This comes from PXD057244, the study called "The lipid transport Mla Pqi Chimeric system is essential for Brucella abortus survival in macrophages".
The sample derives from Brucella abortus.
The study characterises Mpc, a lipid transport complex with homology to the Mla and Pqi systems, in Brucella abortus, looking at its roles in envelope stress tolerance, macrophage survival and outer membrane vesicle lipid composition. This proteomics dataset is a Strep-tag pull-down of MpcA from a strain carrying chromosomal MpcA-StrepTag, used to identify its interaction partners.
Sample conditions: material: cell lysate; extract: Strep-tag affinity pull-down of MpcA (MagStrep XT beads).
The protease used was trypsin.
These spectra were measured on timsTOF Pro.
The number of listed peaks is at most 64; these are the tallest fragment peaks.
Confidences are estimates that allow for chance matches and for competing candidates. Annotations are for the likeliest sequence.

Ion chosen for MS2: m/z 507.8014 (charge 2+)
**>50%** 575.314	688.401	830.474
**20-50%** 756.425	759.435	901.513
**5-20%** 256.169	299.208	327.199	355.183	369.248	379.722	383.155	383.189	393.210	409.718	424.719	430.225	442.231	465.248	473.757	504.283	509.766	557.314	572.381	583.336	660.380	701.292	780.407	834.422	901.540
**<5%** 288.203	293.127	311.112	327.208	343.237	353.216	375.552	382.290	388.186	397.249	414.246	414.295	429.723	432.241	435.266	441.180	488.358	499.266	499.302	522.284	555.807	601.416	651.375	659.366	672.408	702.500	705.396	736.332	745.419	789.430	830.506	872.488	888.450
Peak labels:
288.203: y2 +IR
504.283: y4 +SE
575.314: y5 +A
688.401: y6 +L
759.435: y7 +A
830.474: y8 +A
901.513: y9 +A
256.169: b3 +IAA
327.199: b4 +A
557.314: y5-H2O
299.208: a4
Candidate: IAAALASEIR
Confidence in the match: 0.99
Alternative assignments: none close
Formula: C44H79N13O14; Calculated mass: 1013.5869 Da; Error: +1.3 ppm; Intensity explained: 53%; Organism: Brucella abortus; Observed mass: 1013.588 Da